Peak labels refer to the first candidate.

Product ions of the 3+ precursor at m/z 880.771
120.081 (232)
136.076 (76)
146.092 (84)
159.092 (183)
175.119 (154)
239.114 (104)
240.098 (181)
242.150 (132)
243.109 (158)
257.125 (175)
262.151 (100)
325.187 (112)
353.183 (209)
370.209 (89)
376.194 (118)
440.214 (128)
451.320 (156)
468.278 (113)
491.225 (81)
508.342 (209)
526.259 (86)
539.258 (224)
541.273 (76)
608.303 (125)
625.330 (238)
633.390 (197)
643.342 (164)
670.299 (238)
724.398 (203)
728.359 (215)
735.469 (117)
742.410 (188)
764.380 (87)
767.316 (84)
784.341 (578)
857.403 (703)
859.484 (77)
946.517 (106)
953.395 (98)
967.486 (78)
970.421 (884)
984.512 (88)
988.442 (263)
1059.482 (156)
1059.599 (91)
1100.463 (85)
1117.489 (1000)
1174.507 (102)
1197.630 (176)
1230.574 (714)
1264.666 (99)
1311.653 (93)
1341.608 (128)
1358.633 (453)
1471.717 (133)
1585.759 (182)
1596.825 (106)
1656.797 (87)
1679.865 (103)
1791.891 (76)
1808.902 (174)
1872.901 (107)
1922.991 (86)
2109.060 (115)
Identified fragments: 175.119: y(1) | 262.151: y(2) | 376.194: y(3) | 539.258: y(4) | 670.299: y(5) | 784.341: y(6) | 970.421: y(7) | 1117.489: y(8) | 1230.574: y(9) | 1358.633: y(10) | 1471.717: y(11) | 1585.759: y(12) | 1656.797: y(13) | 257.125: b(2) | 370.209: b(3) | 643.342: b(6) | 742.410: b(7) | 984.512: b(9) | 767.316: y(6)-NH3 | 953.395: y(7)-NH3 | 1100.463: y(8)-NH3 | 1341.608: y(10)-NH3 | 239.114: b(2)-H2O | 240.098: b(2)-NH3 | 353.183: b(3)-NH3 | 440.214: b(4)-NH3 | 526.259: b(5)-H2O | 625.330: b(6)-H2O | 724.398: b(7)-H2O | 967.486: b(9)-NH3 | 1264.666: b(12)-H2O | 242.150: QI internal | 243.109: NQ internal | 120.081: Imm-F | 136.076: Imm-Y | 159.092: Imm-W
Likeliest peptide: QQISSVVNQANLQLFWNMYNSR [99%]
Modifications: none | Theoretical neutral mass: 2639.2915 Da | Matched intensity: 66% | Bonds covered: 17 of 21 | Source protein: Protein NDRG4 (Ndrg4, Q9Z2L9) | Organism: Rattus norvegicus | Measured neutral mass: 2639.291 Da | Residues whose order the peaks leave open: S4-V6, N8-Q9

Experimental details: Sample species: Rattus norvegicus. Experimental condition: material: hippocampus; time: young adult (8 weeks old at start); tmt mix: ethanol gavage and water gavage rats; fraction: 10. Proteins were digested with trypsin. Instrument = Q Exactive HF.